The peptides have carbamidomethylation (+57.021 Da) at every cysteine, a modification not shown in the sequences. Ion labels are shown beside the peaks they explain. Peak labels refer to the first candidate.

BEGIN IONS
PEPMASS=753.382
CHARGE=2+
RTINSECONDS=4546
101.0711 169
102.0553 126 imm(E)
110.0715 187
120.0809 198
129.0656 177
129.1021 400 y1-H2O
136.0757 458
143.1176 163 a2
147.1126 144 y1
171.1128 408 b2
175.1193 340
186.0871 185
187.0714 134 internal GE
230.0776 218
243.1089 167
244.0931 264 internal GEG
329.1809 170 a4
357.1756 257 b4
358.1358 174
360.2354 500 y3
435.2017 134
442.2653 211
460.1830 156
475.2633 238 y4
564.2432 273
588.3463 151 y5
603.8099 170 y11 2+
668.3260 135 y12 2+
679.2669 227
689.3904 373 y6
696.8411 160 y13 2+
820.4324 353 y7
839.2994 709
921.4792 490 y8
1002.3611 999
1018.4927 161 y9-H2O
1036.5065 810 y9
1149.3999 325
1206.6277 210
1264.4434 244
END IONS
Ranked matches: {"LGEGLDTMTLDGRK": "very strong"}
Calculated mass: 1504.7555 Da
Bonds covered: 12 of 13
Measured neutral mass: 1504.749 Da
Probably mixed in: GANDFYCDEMER (2+), giving b2 = 129.0656 | y1 = 175.1193 | b3 = 243.1089 | b4 = 358.1358 | y3 = 435.2017 | y4 = 564.2432 | y5 = 679.2669 | y6 = 839.2994 | y7 = 1002.3611

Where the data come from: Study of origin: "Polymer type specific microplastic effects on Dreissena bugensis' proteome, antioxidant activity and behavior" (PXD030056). Source organism: Dreissena rostriformis bugensis. Digestive gland lysed in urea/thiourea/CHAPS buffer, sonicated, reduced, alkylated and trypsin-digested in solution; nano-LC on PepMap C18 (50 cm) with 170 min gradient; Q Exactive HF-X data-dependent acquisition, top 15. Experimental condition: material: digestive gland. For digestion, trypsin was used. The mass spectrometer used for acquisition was Q Exactive HF-X.